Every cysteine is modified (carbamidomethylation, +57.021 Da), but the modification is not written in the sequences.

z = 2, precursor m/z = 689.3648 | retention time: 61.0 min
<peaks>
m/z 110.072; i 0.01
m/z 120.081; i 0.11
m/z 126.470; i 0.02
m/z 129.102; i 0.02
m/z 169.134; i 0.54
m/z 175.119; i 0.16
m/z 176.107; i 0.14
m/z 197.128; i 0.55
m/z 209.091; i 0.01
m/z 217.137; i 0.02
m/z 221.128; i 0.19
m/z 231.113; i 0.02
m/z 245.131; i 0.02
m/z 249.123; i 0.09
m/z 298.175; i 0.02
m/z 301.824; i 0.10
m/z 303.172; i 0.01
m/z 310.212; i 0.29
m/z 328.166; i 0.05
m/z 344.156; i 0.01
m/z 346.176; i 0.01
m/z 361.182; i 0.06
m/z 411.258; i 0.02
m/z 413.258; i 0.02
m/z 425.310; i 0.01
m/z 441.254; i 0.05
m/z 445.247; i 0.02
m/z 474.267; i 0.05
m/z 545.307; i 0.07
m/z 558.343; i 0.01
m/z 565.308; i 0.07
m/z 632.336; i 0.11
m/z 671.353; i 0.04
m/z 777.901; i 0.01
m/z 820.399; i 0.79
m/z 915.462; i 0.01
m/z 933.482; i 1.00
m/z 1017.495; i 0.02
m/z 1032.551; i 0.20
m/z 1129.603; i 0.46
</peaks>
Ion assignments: [(175.12, "y1"), (361.18, "y3"), (474.27, "y4"), (545.31, "y5"), (632.34, "y6"), (820.40, "y8"), (933.48, "y9"), (1032.55, "y10"), (1129.60, "y11"), (565.31, "y11^2"), (249.12, "b2"), (346.18, "b3"), (445.25, "b4"), (344.16, "y3-NH3"), (231.11, "b2-H2O"), (328.17, "b3-H2O"), (671.35, "b6-H2O"), (221.13, "a2"), (169.13, "internal PV-CO"), (197.13, "internal PV"), (217.14, "internal LM-CO"), (245.13, "internal LM"), (298.18, "internal TPV"), (310.21, "internal PVL"), (411.26, "internal TPVL"), (441.25, "internal PVLM"), (120.08, "F immonium")]
Best hit: FTPVLMGSAIADR (99%)
Modifications: none | Matched intensity: 93% | Bonds covered: 9 of 12 | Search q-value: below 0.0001 | Source protein: Elongation factor G, mitochondrial (MEF1, A0A8S9A0X7) | Location: 354-366 | Taxon: Sordaria macrospora

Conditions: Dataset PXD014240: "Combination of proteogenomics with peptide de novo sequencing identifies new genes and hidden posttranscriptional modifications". The sample material stems from Sordaria macrospora. Sample details: strain: R19027 (wild type); genotype: wild type; genome: PRJNA391581; material: mycelium; time: 7 days; medium: BMM liquid medium; method: trypsin digestion, pH 8. The digestion used trypsin.